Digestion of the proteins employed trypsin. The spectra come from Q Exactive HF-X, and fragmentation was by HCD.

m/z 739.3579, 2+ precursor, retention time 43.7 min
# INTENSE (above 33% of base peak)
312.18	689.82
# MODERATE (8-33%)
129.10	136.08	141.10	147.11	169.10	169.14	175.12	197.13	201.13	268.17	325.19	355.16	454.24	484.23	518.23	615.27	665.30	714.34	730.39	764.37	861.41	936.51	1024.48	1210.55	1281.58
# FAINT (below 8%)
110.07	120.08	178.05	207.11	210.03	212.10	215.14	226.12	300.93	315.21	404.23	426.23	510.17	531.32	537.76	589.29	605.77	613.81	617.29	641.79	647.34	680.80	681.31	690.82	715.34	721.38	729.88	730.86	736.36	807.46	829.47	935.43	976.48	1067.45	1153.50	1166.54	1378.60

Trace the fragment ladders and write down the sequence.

Neutral mass 1476.701 Da (precursor m/z 739.3579, 2+).

The y-ion series, read from the C-terminus, with a start of 19.018 (water plus a proton):
y1 175.12: +156.10 = R
y2 312.18: +137.06 = H
y4 484.23: +172.05 = a mass that would fit D + G
y5 615.27: +131.04 = M
y6 714.34: +99.07 = V
y7 861.41: +147.07 = F
y8 1024.48: +163.07 = Y
y 1210.55: +186.07 = a mass that would fit W, or A + D, or E + G
y 1281.58: +71.03 = A
Delta (MH+ - last y): 196.13 = a mass that would fit P + V

b ions, from the N-terminus, starting at a proton (1.007):
b2 197.13: +196.12 = a mass that would fit P + V
b3 268.17: +71.04 = A
b4 325.19: +57.02 = G
b5 454.24: +129.05 = E
b6 617.29: +163.05 = Y
b7 764.37: +147.08 = F
b 1166.54: +402.17 = an open gap
Between the last b ion and the whole peptide (MH+ - H2O): 293.16 = a mass that would fit H + R

Together the steps give <gap 196.12>AGEYFVM<gap 172.05>HR, with each open stretch written as its mass.

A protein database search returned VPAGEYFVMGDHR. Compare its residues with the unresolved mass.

VP weighs 196.121, for the gap of 196.12.
GD weighs 172.048, for the gap of 172.05.
Peptide mass: 1476.682 Da (calculated).

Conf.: confident
Peak annotations: y1 (175.12), y2 (312.18), y4 (484.23), y5 (615.27), y6 (714.34), y7 (861.41), y8 (1024.48), y10 (1210.55), y11 (1281.58), y12 2+ (689.82), b2 (197.13), b3 (268.17), b4 (325.19), b5 (454.24), b6 (617.29), b7 (764.37), b11 (1166.54), y12-NH3 2+ (681.31), a2 (169.14), int PA-CO (141.10), int PA (169.10), int PAG (226.12), int PAGE (355.16), int PAGEY (518.23), int PAGEYF (665.30), imm. H (110.07), imm. F (120.08), imm. Y (136.08)